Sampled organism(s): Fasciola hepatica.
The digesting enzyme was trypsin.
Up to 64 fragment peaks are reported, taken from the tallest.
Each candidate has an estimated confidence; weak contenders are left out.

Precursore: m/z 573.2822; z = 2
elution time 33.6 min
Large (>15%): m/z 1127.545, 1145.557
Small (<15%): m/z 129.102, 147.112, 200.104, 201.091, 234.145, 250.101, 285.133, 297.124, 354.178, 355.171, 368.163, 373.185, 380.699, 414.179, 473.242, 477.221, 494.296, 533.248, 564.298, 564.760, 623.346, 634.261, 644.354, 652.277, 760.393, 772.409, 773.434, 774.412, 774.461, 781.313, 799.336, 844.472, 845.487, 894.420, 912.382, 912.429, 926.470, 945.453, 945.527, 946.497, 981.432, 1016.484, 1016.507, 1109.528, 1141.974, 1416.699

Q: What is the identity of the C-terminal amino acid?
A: The residue is lysine (K).

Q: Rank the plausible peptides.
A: EANAHEFISK (99%)

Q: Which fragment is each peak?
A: 129.102 (y1-H2O) | 147.112 (y1) | 201.091 (b2) | 234.145 (y2) | 297.124 (b3-H2O) | 368.163 (b4-H2O) | 380.699 (y6++) | 414.179 (int(HEF)) | 473.242 (y8++) | 494.296 (y4) | 564.760 (precursor-NH3++) | 623.346 (y5) | 634.261 (b6-H2O) | 652.277 (b6) | 760.393 (y6) | 781.313 (b7-H2O) | 799.336 (b7) | 894.420 (b8-H2O) | 912.429 (b8) | 981.432 (b9-H2O) | 1016.507 (y9) | 1145.557 (precursor)

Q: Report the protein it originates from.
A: ATP binding cassette subfamily B MDR TAP (D915_006539, A0A4E0RA79), residues 477 to 486 (other genes whose proteins hold it: 1).